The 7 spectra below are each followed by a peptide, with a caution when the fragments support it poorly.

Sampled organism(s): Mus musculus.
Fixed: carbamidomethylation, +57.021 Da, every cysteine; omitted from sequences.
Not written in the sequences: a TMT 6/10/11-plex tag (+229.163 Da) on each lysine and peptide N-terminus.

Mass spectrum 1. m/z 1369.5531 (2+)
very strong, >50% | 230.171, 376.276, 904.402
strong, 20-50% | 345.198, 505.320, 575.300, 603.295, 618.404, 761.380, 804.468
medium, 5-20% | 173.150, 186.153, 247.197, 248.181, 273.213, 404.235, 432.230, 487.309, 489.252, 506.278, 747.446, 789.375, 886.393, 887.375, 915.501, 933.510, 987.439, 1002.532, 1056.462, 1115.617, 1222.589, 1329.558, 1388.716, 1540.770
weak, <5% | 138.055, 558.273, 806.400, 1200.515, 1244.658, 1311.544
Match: DSGNWDT[Phospho]S[Phospho]GSELS[Phospho]EGELEK
Confidence: 0.80
Not ruled out: DSGNWDTS[Phospho]GS[Phospho]ELS[Phospho]EGELEK, probability 0.10; DSGNWDT[Phospho]SGS[Phospho]ELS[Phospho]EGELEK, probability 0.10
The fragments leave the site open.
Observed mass: 2737.092 Da
Matched peaks (best match): 230.171 [tag ion], 345.198 [b1], 376.276 [y1], 404.235 [a2], 432.230 [b2], 487.309 [y2-18], 489.252 [b3], 505.320 [y2], 575.300 [a4], 603.295 [b4], 618.404 [y3], 747.446 [y4], 761.380 [a5], 789.375 [b5], 804.468 [y5], 886.393 [b6-18], 887.375 [b6-17], 904.402 [b6], 915.501 [y6-18], 933.510 [y6], 987.439 [b7-98], 1002.532 [y7-98], 1115.617 [y8-98], 1244.658 [y9-98], 1388.716 [y11-98]

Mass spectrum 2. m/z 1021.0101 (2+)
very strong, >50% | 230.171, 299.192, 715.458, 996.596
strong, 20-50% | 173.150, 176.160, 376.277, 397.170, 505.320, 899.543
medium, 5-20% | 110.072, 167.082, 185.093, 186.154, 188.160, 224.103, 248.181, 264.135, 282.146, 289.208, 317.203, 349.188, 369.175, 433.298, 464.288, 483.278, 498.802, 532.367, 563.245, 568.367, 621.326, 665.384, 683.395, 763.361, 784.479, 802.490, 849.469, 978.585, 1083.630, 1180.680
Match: S[Phospho]PSLS[Phospho]PSPPSPIEK
Confidence: 0.70
Not ruled out: S[Phospho]PSLSPS[Phospho]PPSPIEK, probability 0.15; S[Phospho]PS[Phospho]LSPSPPSPIEK, probability 0.10
The fragments leave the site open.
Observed mass: 2040.006 Da
Matched peaks (best match): 167.082 [internal PS-18], 185.093 [internal PS], 230.171 [tag ion], 264.135 [internal PSP-18], 282.146 [internal PSP], 369.175 [a1], 376.277 [y1], 397.170 [b1], 483.278 [b3-98], 498.802 [y7^2], 505.320 [y2], 563.245 [b3-18], 621.326 [internal PPSPIE], 715.458 [y4], 763.361 [b5-98], 784.479 [y5-18], 802.490 [y5], 899.543 [y6], 978.585 [y7-18], 996.596 [y7], 1083.630 [y8], 1180.680 [y9]

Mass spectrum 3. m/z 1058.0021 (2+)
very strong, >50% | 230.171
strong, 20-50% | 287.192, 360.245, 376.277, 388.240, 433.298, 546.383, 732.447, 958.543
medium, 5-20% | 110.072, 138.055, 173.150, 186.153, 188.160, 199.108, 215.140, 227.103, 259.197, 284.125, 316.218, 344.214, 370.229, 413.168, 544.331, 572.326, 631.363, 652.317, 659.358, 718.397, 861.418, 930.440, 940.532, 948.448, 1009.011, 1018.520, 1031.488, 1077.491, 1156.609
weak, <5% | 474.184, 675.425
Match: GTPSSSDS[Phospho]EPEGELGK
Confidence: 0.95
Not ruled out: none close
PTMs: phosphorylation on S8
Formula: C79[13C]8H142N19[15N]2O37P
Matched intensity: 83%
Bonds covered: 11 of 15
Observed mass: 2113.990 Da
Matched peaks: 199.108 [internal TP], 227.103 [internal EP], 230.171 [tag ion], 259.197 [a1], 284.125 [internal PEG], 287.192 [b1], 360.245 [a2], 370.229 [b2-18], 376.277 [y1], 388.240 [b2], 413.168 [internal EPEG], 433.298 [y2], 474.184 [internal PSSSD], 544.331 [a4], 546.383 [y3], 572.326 [b4], 631.363 [a5], 659.358 [b5], 675.425 [y4], 732.447 [y5], 861.418 [b7], 930.440 [b8-98], 940.532 [y7-18], 958.543 [y7], 1009.011 [precursor-98^2], 1156.609 [y9-98]

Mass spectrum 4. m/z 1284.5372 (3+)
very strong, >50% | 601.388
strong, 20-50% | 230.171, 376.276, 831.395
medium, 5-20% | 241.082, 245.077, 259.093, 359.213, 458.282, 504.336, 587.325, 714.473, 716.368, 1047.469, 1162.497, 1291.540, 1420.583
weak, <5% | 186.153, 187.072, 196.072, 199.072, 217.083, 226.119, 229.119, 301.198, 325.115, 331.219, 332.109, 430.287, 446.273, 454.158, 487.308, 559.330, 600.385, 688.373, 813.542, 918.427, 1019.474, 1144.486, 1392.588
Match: EVEEDSEDEEMSEDEDDS[Phospho]SGEEEVVIPQK
Confidence: 0.35
Not ruled out: EVEEDSEDEEMSEDEDDSS[Phospho]GEEEVVIPQK, probability 0.35; EVEEDSEDEEMS[Phospho]EDEDDSSGEEEVVIPQK, probability 0.30
The fragments leave the site open.
Observed mass: 3850.590 Da
Matched peaks (best match): 187.072 [internal GE], 199.072 [internal SE-18], 217.083 [internal SE], 226.119 [internal PQ], 229.119 [internal VE], 230.171 [tag ion], 241.082 [internal EE-18], 245.077 [internal ED], 259.093 [internal EE], 301.198 [y3^2], 331.219 [a1], 332.109 [internal EDS], 359.213 [b1], 376.276 [y1], 430.287 [a2], 458.282 [b2], 487.308 [y2-17], 504.336 [y2], 559.330 [a3], 587.325 [b3], 601.388 [y3], 688.373 [a4], 714.473 [y4], 716.368 [b4], 813.542 [y5], 831.395 [b5], 918.427 [b6], 1019.474 [a7], 1047.469 [b7], 1144.486 [b8-18], 1162.497 [b8], 1291.540 [b9], 1392.588 [a10], 1420.583 [b10]

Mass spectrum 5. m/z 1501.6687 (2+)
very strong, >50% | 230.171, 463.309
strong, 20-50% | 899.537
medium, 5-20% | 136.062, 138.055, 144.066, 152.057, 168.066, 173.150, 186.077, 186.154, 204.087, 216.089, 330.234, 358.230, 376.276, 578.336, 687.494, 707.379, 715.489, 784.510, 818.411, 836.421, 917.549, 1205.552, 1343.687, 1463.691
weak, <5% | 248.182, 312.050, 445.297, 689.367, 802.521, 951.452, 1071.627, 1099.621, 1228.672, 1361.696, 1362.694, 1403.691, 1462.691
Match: not identified
Observed mass: 3001.323 Da

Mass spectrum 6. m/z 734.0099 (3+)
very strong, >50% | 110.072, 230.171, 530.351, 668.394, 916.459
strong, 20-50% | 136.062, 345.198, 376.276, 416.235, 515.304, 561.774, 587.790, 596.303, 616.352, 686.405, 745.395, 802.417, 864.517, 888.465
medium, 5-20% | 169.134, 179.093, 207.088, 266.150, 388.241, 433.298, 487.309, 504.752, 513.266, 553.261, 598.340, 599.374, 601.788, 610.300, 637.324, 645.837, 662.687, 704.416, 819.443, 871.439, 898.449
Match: DAVTEGNHS[Phospho]PVSS[Phospho]PGK
Confidence: 0.95
Not ruled out: none close
PTMs: phosphorylation on S9 and phosphorylation on S13
Formula: C81[13C]8H146N22[15N]2O36P2
Matched intensity: 67%
Bonds covered: 10 of 15
Observed mass: 2199.008 Da
Matched peaks: 110.072 [immonium H], 230.171 [tag ion], 345.198 [b1], 376.276 [y1], 388.241 [a2], 416.235 [b2], 433.298 [y2], 487.309 [a3], 515.304 [b3], 530.351 [y3], 561.774 [b9-98^2], 598.340 [b4-18], 599.374 [y4-98], 610.300 [b10-98^2], 616.352 [b4], 686.405 [y5-98], 745.395 [b5], 802.417 [b6], 888.465 [a7], 898.449 [b7-18], 916.459 [b7]

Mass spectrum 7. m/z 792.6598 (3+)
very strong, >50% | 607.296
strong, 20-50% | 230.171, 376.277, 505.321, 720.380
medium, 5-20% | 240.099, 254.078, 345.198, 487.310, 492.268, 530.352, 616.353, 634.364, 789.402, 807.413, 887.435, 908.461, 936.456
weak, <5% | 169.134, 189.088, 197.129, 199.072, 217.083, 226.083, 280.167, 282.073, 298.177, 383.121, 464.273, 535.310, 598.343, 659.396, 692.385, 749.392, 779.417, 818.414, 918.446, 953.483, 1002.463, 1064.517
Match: DFDISEQNDS[Phospho]S[Phospho]DEEK
Confidence: 0.99
Not ruled out: none close
PTMs: phosphorylation on S10 and phosphorylation on S11
Formula: C86[13C]8H146N20[15N]2O45P2
Matched intensity: 80%
Bonds covered: 11 of 14
Observed mass: 2374.958 Da
Matched peaks: 189.088 [internal SE-28], 199.072 [internal SE-18], 217.083 [internal SE], 230.171 [tag ion], 345.198 [b1], 376.277 [y1], 464.273 [a2], 487.310 [y2-18], 492.268 [b2], 505.321 [y2], 607.296 [b3], 616.353 [y3-18], 634.364 [y3], 692.385 [a4], 720.380 [b4], 749.392 [y4], 779.417 [a5], 789.402 [b5-18], 807.413 [b5], 818.414 [y5-98], 908.461 [a6], 918.446 [b6-18], 936.456 [b6], 1064.517 [b7]